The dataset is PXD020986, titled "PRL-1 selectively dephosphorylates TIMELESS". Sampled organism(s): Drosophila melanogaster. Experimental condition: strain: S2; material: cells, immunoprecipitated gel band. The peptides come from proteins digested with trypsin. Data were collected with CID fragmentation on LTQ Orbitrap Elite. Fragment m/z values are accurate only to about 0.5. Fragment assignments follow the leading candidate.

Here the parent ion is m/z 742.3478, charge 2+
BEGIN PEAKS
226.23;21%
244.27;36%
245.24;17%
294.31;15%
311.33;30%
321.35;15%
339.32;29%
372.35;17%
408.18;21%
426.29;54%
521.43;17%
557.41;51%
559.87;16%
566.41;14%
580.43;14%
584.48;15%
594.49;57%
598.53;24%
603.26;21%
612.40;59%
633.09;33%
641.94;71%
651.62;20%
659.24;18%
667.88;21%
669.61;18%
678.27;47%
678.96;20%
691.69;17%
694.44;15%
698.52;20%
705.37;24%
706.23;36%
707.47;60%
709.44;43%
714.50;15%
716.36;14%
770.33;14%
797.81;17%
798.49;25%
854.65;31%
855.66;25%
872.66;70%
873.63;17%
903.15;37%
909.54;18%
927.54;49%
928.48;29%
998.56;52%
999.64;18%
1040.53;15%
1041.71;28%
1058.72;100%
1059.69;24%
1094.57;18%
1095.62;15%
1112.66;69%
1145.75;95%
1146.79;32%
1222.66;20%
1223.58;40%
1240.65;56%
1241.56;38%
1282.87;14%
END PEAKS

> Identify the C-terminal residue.
The residue is lysine (K).

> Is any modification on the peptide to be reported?
No, none.

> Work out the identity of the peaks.
1058.72 y9 | 1145.75 y10 | 641.94 y11++ | 872.66 y8 | 1112.66 b11 | 612.40 b6 | 594.49 b6-H2O | 1240.65 b12 | 426.29 b5 | 998.56 b10 | 557.41 y5 | 927.54 b9 | 1241.56 b12 13C | 244.27 y2 | 1146.79 y10 13C | 311.33 a4 | 339.32 b4 | 928.48 b9 13C | 798.49 b8 | 1059.69 y9 13C | 226.23 y2-H2O | 1222.66 b12-H2O | 999.64 b10 13C | 1094.57 b11-H2O | 909.54 b9-H2O | 669.61 b13++ or y6-NH3 | 372.35 y3 or y7++ | 873.63 y8 13C | 321.35 b4-H2O | 1095.62 b11-H2O 13C | 584.48 a6 | 1282.87 y11

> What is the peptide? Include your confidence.
GGSHSWEGEANKPK 99%

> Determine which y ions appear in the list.
y2, y5, y8, y9, y10 and y11.

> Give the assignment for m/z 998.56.
The ion at m/z 998.56 is b10, corresponding to the first 10 residues (GGSHSWEGEA), charge 1+.